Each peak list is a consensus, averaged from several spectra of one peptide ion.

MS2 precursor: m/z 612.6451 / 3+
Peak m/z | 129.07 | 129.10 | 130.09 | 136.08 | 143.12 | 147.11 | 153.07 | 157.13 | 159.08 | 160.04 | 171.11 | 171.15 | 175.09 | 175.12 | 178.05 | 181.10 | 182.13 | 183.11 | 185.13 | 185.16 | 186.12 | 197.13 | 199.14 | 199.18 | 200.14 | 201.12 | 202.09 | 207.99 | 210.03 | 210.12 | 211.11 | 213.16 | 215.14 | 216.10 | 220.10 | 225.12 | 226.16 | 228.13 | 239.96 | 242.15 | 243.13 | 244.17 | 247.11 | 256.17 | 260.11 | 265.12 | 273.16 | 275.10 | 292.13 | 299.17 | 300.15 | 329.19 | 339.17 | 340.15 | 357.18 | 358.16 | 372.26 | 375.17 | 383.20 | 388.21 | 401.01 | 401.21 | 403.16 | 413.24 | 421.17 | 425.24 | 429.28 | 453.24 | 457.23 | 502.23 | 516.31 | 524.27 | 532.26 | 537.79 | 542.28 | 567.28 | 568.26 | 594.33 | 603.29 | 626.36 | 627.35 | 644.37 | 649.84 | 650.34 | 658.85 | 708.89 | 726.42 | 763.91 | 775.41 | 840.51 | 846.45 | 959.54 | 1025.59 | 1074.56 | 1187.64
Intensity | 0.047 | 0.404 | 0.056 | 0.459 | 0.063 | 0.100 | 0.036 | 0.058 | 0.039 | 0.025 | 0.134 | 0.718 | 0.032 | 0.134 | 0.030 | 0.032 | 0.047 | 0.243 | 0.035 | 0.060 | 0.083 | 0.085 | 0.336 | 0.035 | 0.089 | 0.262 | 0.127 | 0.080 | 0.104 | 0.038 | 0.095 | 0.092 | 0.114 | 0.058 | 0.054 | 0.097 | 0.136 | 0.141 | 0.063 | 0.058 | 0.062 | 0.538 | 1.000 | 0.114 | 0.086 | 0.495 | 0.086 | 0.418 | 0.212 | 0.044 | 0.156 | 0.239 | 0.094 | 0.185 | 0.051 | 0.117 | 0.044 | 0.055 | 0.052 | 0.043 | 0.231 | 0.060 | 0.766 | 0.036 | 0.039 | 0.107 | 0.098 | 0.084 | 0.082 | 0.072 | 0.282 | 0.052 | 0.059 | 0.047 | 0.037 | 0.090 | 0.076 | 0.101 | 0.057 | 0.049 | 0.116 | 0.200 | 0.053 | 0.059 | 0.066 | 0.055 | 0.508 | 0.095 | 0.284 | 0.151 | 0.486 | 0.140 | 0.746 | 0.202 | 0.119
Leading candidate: EYQVQ(+0.98)LDIAMQSGKPK
How sure: near certain, 99%
Molecular formula: C80H130N20O27S | Theoretical neutral mass: 1834.9135 Da | Explained intensity: 44% | Protein: Elongation factor Ts (tsf, P0A6P1) | Protein positions: 194-209 | Species: Escherichia coli | Residues whose order the peaks leave open: E1-Q3
Annotated peaks: y1-H2O+ at 129.10; y1-NH3+ at 130.09; imm(Y) at 136.08; y1+ at 147.11; y2-H2O+ at 226.16; y2+ at 244.17; a2+ at 265.12; internal SGK at 273.16; b2-H2O+ at 275.10; internal DIA at 300.15; internal QVQ(+0.98) at 357.18; internal Q(+0.98)LD at 358.16; y3+ at 372.26; y7++ at 388.21; internal QSGK at 401.21; b3-H2O+ at 403.16; internal LDIA at 413.24; b3+ at 421.17; y4+ at 429.28; internal VQ(+0.98)LD at 457.23; b4-H2O+ at 502.23; y5+ at 516.31; y10++ at 537.79; y11++ at 594.33; y6-H2O+ at 626.36; y6-NH3+ at 627.35; y6+ at 644.37; y12-H2O++ at 649.84; y12-H2O++ iso1 at 650.34; y12++ at 658.85; y7+ at 775.41; y8+ at 846.45; y9+ at 959.54; y10+ at 1074.56; y11+ at 1187.64

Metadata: In terms of species, the sample is from Escherichia coli. The fragments were produced by HCD.